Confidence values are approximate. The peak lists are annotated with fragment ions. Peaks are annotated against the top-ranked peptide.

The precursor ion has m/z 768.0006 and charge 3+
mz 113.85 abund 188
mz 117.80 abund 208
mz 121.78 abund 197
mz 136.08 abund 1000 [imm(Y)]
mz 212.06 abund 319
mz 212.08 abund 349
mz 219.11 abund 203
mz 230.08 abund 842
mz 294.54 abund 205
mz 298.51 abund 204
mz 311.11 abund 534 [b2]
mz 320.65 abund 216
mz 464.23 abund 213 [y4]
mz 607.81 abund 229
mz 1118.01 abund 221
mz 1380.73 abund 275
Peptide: YM[Oxidation]LVDGHGNFGSVDGDSAAAM[Oxidation]R
Posterior probability: 0.60
Alternative assignments: n/a

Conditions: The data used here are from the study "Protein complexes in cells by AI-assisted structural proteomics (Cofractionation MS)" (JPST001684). Species sampled: Bacillus subtilis subsp. subtilis str. 168. Sample details: strain: 168. Enzyme used for proteolysis: trypsin. For these measurements the instrument was Q Exactive.